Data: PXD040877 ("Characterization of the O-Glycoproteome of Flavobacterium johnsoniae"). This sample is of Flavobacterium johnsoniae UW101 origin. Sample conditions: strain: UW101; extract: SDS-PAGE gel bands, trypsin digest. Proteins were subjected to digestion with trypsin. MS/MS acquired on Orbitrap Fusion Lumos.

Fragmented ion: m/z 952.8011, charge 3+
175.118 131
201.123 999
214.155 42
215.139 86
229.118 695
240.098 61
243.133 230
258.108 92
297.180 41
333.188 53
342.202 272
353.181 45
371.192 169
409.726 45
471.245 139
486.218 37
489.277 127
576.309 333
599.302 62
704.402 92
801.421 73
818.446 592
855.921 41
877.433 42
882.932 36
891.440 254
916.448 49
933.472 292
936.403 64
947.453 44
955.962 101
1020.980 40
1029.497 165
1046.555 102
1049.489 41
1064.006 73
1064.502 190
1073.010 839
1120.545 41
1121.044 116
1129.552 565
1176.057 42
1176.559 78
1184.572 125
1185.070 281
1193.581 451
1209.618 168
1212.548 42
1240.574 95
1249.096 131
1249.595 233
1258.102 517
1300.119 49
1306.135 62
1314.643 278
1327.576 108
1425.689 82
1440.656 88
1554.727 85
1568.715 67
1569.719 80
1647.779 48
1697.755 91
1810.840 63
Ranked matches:
1. DILEQISFEARESEYIDNKSGVSAR	very strong, 99%
Modifications: none
Molecular formula: C122H194N34O45
Calculated mass: 2855.3937 Da
Share of listed intensity explained: 92%
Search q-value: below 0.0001
Organism: Flavobacterium johnsoniae
Peak assignments: y1 (175.118); y3 (333.188); y5 (489.277); y6 (576.309); y7 (704.402); y8 (818.446); y8(2+) (409.726); y9 (933.472); y10 (1046.555); y11 (1209.618); y13 (1425.689); y14 (1554.727); y15(2+) (855.921); y16(2+) (891.440); y17(2+) (955.962); y18(2+) (1029.497); y19(2+) (1073.010); y20(2+) (1129.552); y21(2+) (1193.581); y22(2+) (1258.102); y23(2+) (1314.643); b2 (229.118); b3 (342.202); b4 (471.245); b5 (599.302); b14 (1647.779); b15 (1810.840); b20(2+) (1184.572); b23(2+) (1306.135); y8-NH3 (801.421); y9-NH3 (916.448); y16-NH3(2+) (882.932); y17-NH3(2+) (947.453); y18-NH3(2+) (1020.980); y19-H2O(2+) (1064.006); y19-NH3(2+) (1064.502); y20-H2O(2+) (1120.545); y20-NH3(2+) (1121.044); y21-NH3(2+) (1185.070); y22-H2O(2+) (1249.096); y22-NH3(2+) (1249.595); b20-NH3(2+) (1176.057); a2 (201.123); internal-LE-CO (215.139); internal-EQ-H2O (240.098); internal-LE (243.133); internal-EQ (258.108); internal-LEQ-H2O (353.181); internal-LEQ (371.192); b20-NH3(2+) 13C (1176.559)